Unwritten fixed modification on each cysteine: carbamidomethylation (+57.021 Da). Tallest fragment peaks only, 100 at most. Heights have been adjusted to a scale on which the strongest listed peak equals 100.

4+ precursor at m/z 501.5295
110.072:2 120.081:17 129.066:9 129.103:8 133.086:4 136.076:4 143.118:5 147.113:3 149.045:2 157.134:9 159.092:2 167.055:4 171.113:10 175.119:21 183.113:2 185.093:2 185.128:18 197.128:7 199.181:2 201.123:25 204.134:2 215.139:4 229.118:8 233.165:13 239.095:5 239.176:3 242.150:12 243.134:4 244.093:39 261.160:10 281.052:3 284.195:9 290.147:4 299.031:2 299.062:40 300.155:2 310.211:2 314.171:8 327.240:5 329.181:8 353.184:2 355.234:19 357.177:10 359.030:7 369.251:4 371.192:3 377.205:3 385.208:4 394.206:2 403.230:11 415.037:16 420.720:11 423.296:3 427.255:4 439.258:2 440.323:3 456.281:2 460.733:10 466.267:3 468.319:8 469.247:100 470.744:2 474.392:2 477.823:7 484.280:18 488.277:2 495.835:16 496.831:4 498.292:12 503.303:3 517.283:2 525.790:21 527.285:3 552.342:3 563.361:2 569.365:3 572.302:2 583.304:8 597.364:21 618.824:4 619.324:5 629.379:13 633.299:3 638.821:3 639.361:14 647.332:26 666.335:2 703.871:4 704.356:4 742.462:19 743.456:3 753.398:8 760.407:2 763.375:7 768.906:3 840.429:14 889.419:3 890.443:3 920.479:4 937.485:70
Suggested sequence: IAVALEIGADLPSNHVIDR
Confidence: almost certain, 99%
Modified residues: none
Theoretical neutral mass: 2002.0847 Da
Error: +2.1 ppm
Matched intensity: 63%
Bonds covered: 16 of 18
Protein: Protein arginine N-methyltransferase 5 (PRMT5, O14744)
Location: 202-220
Annotated peaks: y8++ = 469.247, y8+ = 937.485, int(GAD) = 244.093, y12++ = 647.332, int(DL-CO) = 201.123, y9++ = 525.790, y1+ = 175.119, b6+ = 597.364, b4+ = 355.234, b2+ = 185.128, y7+ = 840.429, y5+ = 639.361, int(AVA) = 242.150, y3+ = 403.230, y7++ = 420.720, y8-NH3++ = 460.733, int(AV) = 171.113, int(IGAD) = 357.177, a2+ = 157.134, int(GA) = 129.066, b3+ = 284.195, y10++ = 583.304, b5+ = 468.319, int(DL) = 229.118, int(ALE) = 314.171, y6+ = 753.398, int(AV-CO) = 143.118, a4+ = 327.240, y11++ M+1 = 619.324, int(ALEI) = 427.255, int(LE) = 243.134, y13++ = 703.871, int(LE-CO) = 215.139, y2+ = 290.147, y11++ = 618.824, a5+ = 440.323, y12-NH3++ = 638.821, int(EIGA) = 371.192, y6++ = 377.205, a6+ = 569.365, int(EIG) = 300.155, int(PS) = 185.093, immonium H = 110.072

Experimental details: Derived from Homo sapiens. The proteins underwent trypsin digestion. Fragmentation used: HCD.